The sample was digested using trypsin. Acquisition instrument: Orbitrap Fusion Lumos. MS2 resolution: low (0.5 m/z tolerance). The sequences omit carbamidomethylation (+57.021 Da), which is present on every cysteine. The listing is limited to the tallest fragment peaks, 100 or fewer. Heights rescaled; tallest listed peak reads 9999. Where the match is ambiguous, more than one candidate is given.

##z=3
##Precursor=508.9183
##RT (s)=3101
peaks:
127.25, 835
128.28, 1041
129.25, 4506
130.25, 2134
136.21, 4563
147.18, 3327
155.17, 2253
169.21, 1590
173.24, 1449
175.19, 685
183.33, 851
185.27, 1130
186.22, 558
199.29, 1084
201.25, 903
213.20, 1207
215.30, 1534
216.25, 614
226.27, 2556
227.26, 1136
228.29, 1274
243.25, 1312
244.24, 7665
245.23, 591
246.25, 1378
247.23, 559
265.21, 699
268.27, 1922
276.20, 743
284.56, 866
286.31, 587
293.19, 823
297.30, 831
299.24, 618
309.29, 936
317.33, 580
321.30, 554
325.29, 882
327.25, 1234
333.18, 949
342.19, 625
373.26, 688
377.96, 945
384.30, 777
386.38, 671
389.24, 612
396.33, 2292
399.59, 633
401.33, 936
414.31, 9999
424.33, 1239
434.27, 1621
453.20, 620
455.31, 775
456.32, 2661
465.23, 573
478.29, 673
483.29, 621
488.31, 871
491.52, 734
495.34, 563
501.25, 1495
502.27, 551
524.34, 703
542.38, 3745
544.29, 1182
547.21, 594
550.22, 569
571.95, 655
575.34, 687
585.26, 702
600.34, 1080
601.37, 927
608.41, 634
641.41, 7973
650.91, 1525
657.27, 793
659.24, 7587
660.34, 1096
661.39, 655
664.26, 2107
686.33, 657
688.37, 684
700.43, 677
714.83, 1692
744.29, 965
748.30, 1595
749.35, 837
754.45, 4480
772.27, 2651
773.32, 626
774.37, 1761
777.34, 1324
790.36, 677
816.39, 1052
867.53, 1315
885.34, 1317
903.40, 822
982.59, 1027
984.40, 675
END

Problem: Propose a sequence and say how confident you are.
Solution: KAWDYLYEPDPK - confident, 99%

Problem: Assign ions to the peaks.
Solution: {"y1": 147.18, "y2": 244.24, "y4": 456.32, "y5": 585.26, "y5(2+)": 293.19, "y6": 748.30, "b3": 386.38, "b4": 501.25, "b5": 664.26, "b6": 777.34, "b6(2+)": 389.24, "b10(2+)": 641.41, "y3-NH3": 342.19, "b4-H2O": 483.29, "imm(Y)": 136.21, "b4 M+1": 502.27, "y6 M+1": 749.35}